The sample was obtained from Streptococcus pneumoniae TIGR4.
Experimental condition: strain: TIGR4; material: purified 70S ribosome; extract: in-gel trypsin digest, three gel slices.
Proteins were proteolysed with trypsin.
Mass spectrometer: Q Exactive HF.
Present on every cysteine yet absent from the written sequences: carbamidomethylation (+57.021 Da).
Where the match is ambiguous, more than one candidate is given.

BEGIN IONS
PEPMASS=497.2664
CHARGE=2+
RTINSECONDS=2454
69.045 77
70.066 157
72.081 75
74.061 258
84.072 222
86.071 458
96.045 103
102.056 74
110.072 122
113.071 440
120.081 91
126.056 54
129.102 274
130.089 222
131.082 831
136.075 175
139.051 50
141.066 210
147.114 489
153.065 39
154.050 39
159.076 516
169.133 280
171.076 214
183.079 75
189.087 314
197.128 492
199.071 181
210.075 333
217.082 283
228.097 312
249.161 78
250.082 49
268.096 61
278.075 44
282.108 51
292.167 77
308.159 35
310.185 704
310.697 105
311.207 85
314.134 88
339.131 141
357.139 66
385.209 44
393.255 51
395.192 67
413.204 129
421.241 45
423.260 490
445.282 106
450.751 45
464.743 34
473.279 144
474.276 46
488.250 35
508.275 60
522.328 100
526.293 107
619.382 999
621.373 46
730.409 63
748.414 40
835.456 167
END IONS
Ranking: {"GTSEPVLYK": "very high"}
Chemical formula: C45H72N10O15
Matched intensity: 65%
Cleavages seen: 5 of 8
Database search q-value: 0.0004
Protein's organism: Streptococcus pneumoniae
Order not shown by the fragments: G1-T2, S3-E4, L7-Y8
Interpreted peaks: 147.114 y1, 423.260 y3, 522.328 y4, 619.382 y5, 835.456 y7, 159.076 b2, 129.102 y1-H2O, 130.089 y1-NH3, 292.167 y2-H2O, 730.409 y6-H2O, 141.066 b2-H2O, 228.097 b3-H2O, 357.139 b4-H2O, 131.082 a2, 169.133 int. PV-CO, 171.076 int. TS-H2O, 189.087 int. TS, 197.128 int. PV, 199.071 int. SE-H2O, 217.082 int. SE, 314.134 int. SEP, 413.204 int. SEPV, 473.279 int. PVLY, 70.066 immonium P, 72.081 immonium V, 74.061 immonium T, 102.056 immonium E, 136.075 immonium Y